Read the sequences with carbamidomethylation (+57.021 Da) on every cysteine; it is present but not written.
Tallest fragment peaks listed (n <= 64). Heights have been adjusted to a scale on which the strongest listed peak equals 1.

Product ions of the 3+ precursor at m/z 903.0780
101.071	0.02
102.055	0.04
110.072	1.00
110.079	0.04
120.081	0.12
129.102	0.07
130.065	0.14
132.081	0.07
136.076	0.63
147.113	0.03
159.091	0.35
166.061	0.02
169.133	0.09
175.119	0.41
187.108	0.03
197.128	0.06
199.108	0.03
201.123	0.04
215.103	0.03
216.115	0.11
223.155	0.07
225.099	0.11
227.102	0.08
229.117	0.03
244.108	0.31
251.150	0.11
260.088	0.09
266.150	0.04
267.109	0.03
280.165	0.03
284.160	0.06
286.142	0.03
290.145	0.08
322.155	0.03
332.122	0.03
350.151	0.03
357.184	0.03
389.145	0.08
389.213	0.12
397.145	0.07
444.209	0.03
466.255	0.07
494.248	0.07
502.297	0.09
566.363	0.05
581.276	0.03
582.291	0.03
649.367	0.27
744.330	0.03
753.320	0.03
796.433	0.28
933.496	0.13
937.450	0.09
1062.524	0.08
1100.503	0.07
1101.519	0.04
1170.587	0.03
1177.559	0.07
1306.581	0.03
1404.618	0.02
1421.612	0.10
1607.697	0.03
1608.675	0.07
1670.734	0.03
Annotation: immonium H = 110.07, immonium Y = 136.08, y1 = 175.12, immonium W = 159.09, b2 = 244.11, y6 = 796.43, y5 = 649.37, y7 = 933.50, immonium F = 120.08, y3 = 389.21, int LH = 251.15, int HS = 225.10, a2 = 216.12, y11 = 1421.61, b9 = 937.45, y4 = 502.30, int SGD = 260.09, y2 = 290.15, y8 = 1062.52, int HSGD = 397.15, int LH-CO = 223.16, b4 = 494.25, y9 = 1177.56, a4 = 466.26, b10 = 1100.50, immonium E = 102.06, int DI-CO = 201.12, y12 = 1607.70, b5 = 581.28, b7 = 753.32, int DI = 229.12, int EH = 267.11, int YW = 350.15, y10 = 1306.58, int VD = 215.10, int VD-CO = 187.11, int YW-CO = 322.16, y11-NH3 = 1404.62
Best candidate: GWLHSGDIAYWDEDEHFFIVDR
Certainty: 50%
Also possible: GWLHSGDLAYWDEDEHFFIVDR (50%)

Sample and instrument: The proteins were cleaved with trypsin. The instrument in this experiment was Q Exactive; ions were fragmented by HCD.